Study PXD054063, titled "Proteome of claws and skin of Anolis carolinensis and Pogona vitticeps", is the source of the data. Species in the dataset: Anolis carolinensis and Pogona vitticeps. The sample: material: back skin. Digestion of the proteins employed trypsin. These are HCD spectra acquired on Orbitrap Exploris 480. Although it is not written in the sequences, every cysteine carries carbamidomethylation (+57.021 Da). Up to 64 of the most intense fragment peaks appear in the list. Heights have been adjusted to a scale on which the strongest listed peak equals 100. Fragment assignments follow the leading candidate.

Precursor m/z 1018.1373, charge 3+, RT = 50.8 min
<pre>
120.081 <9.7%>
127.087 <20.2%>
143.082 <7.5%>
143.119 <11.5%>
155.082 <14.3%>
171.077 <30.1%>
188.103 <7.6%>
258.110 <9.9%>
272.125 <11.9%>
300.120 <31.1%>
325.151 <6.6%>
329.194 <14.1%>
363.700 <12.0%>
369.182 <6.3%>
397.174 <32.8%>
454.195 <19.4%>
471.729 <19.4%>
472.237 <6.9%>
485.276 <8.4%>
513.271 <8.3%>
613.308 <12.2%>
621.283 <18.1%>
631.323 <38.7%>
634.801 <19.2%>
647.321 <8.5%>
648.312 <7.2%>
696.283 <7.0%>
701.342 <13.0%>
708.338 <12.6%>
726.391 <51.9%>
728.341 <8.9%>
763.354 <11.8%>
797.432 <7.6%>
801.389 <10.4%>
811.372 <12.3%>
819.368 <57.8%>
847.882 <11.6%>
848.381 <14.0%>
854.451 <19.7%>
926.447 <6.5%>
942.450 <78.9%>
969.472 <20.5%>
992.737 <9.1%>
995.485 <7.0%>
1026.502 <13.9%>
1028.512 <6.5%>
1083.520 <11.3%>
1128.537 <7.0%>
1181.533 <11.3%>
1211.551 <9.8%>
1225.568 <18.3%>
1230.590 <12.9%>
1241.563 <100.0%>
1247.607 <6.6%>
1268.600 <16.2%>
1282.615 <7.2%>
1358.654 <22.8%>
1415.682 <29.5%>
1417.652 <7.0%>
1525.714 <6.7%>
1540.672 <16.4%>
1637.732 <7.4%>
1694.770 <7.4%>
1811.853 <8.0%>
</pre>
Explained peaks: 329.194 -> y3 | 701.342 -> y7 | 942.450 -> y10 | 471.729 -> y10^2+ | 1241.563 -> y13 | 621.283 -> y13^2+ | 1540.672 -> y16 | 1637.732 -> y17 | 819.368 -> y17^2+ | 1694.770 -> y18 | 847.882 -> y18^2+ | 1211.551 -> y25^2+ | 155.082 -> b2 | 631.323 -> b8 | 801.389 -> b10 | 1026.502 -> b12 | 1083.520 -> b13 | 1230.590 -> b14 | 1358.654 -> b15 | 1415.682 -> b16 | 1811.853 -> b20 | 613.308 -> b8-H2O | 127.087 -> a2 | 143.082 -> internal P(ox)G-CO | 171.077 -> internal P(ox)G | 300.120 -> internal P(ox)GE | 325.151 -> internal GPP(ox)G | 397.174 -> internal PP(ox)GE | 120.081 -> F immonium | 848.381 -> y18^2+ isotope
Plausible peptides:
  GPPGPPGAP(ox)GPQGFQGPP(ox)GEP(ox)GEP(ox)GASGPMGPR: 0.35
  something unlisted: 0.65